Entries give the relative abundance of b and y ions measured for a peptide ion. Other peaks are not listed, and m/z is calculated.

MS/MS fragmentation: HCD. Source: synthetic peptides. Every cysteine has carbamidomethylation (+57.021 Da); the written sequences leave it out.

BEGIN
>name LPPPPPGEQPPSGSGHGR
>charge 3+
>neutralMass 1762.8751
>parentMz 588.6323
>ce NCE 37
175.119 <0.080> = y1
211.144 <0.230> = b2
232.140 <0.030> = y2
308.197 <0.070> = b3
329.157 <0.030> = y7^2
377.683 <0.390> = y8^2
405.250 <0.060> = b4
426.210 <0.970> = y9^2
502.302 <0.070> = b5
513.253 <0.070> = y5
570.274 <0.190> = y6
631.797 <0.130> = y13^2
656.377 <0.070> = b7
657.306 <0.400> = y7
680.324 <0.850> = y14^2
728.850 <0.320> = y15^2
754.359 <1.000> = y8
777.376 <0.190> = y16^2
785.419 <0.070> = b8
851.412 <0.820> = y9
913.478 <0.080> = b9
979.470 <0.070> = y10
1165.534 <0.060> = y12
1262.587 <0.190> = y13
1359.640 <0.160> = y14
END

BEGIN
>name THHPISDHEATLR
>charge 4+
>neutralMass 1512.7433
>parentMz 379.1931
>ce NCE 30
175.119 <0.603> = y1
188.590 <0.110> = b3^2
195.129 <0.041> = y3^2
239.114 <0.630> = b2
288.203 <0.192> = y2
293.658 <0.027> = b5^2
309.147 <0.082> = b8^3
337.174 <0.014> = b6^2
352.162 <0.055> = b9^3
363.698 <0.466> = y6^2
375.841 <0.027> = b10^3
376.173 <0.699> = b3
380.200 <0.233> = y10^3
389.251 <0.562> = y3
394.688 <0.137> = b7^2
421.212 <0.110> = y7^2
425.886 <0.055> = y11^3
460.288 <1.000> = y4
463.217 <0.123> = b8^2
464.728 <0.589> = y8^2
471.573 <0.055> = y12^3
521.270 <0.329> = y9^2
527.739 <0.027> = b9^2
569.796 <0.247> = y10^2
589.330 <0.603> = y5
638.326 <0.027> = y11^2
726.389 <0.137> = y6
788.369 <0.096> = b7
841.416 <0.068> = y7
928.448 <0.192> = y8
1041.532 <0.027> = y9
END

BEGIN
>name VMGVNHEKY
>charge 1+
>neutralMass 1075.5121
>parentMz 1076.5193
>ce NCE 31
231.116 <0.060> = b2
288.138 <0.120> = b3
310.176 <0.100> = y2
387.206 <0.040> = b4
439.219 <0.070> = y3
501.249 <0.120> = b5
576.278 <0.440> = y4
638.308 <0.690> = b6
690.321 <0.240> = y5
767.350 <1.000> = b7
846.410 <0.190> = y7
895.445 <0.470> = b8
977.451 <0.090> = y8
END